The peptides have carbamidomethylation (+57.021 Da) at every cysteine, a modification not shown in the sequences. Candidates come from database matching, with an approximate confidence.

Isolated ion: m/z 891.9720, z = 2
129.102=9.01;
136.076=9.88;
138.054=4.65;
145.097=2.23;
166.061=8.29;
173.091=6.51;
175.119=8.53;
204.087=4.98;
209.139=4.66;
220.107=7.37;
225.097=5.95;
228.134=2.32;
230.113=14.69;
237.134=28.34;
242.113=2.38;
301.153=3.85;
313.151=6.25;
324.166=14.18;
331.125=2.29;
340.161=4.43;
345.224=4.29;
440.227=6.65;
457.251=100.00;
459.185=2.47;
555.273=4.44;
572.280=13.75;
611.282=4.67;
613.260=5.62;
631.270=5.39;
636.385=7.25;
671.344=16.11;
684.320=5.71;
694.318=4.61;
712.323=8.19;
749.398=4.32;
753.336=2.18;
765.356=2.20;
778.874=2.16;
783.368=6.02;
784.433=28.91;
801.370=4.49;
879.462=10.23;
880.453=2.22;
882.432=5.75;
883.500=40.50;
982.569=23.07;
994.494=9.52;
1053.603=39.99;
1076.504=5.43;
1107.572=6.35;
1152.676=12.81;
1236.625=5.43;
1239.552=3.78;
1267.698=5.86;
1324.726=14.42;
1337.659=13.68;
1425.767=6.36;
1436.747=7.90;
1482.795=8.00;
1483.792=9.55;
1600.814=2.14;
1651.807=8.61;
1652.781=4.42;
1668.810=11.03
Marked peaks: 175.119 [y1], 457.251 [y4], 572.280 [y5], 671.344 [y6], 784.433 [y7], 883.500 [y8], 982.569 [y9], 1053.603 [y10], 1152.676 [y11], 1267.698 [y12], 1324.726 [y13], 1425.767 [y14], 1482.795 [y15], 173.091 [b2], 230.113 [b3], 301.153 [b4], 631.270 [b8], 801.370 [b10], 440.227 [y4-NH3], 340.161 [b5-H2O], 613.260 [b8-H2O], 712.323 [b9-H2O], 783.368 [b10-H2O], 882.432 [b11-H2O], 145.097 [a2], 331.125 [int GTGD], 1483.792 [y15 13C]
Sequence: TAGAGTGDVAVVIVDPQGR
Confidence: very strong, 99%
PTMs: none
Formula: C75H127N23O27
Mass error: +1.3 ppm
From protein: Filamin-C (FLNC, Q14315)
Measured neutral mass: 1781.929 Da
Residues whose order the peaks leave open: T1-A2, P16-G18

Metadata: This sample is of Homo sapiens origin. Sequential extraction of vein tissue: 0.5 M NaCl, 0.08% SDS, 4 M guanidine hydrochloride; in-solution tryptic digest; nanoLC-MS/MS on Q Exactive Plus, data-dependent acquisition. Conditions of this sample: material: saphenous vein tissue; clinical group: normal saphenous vein; extract: 4 M guanidine hydrochloride extract. MS2 fragmentation method: HCD.